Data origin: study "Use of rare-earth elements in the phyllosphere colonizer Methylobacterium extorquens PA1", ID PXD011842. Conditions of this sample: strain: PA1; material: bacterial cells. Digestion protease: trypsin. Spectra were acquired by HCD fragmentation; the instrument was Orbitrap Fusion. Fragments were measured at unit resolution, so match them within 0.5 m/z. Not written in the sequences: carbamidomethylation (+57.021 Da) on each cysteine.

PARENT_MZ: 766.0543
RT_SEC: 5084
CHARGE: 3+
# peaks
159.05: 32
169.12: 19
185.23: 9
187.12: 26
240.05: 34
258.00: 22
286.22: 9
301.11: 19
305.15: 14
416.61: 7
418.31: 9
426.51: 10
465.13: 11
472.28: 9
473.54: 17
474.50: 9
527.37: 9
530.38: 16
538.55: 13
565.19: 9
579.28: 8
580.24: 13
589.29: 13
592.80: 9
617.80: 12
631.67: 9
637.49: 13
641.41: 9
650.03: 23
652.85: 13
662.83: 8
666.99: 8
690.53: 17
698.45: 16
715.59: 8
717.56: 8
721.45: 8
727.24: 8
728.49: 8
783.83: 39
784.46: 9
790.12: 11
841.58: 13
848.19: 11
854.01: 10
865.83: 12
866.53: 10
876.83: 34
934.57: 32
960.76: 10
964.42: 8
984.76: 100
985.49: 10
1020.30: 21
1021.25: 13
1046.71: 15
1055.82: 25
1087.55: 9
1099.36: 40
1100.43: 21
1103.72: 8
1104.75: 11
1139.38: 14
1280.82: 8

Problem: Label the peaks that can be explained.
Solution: 305.15 is y3 +SAK, 418.31 is y4 +I, 717.56 is y7 +DAI, 690.53 is y12++, 783.83 is y13++ +W, 876.83 is y15++ +AD, 984.76 is y17++ +TD, 1020.30 is y18++ +A, 1055.82 is y19++ +A, 1099.36 is y20++ +S, 187.12 is b2 +VS, 258.00 is b3 +A, 848.19 is b15++, 169.12 is b2-H2O, 240.05 is b3-H2O, 159.05 is immonium W

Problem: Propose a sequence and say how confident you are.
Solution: VSAATDADWRTEYLDAIISAK
Match confidence: confident
Other possibilities: none in contention

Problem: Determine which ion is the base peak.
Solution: Identity of m/z 984.76: y17++ - the last 17 residues (TDADWRTEYLDAIISAK), charge 2+.

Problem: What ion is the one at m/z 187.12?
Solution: mz=187.12; ion=b2; description=the first 2 residues (VS), charge 1+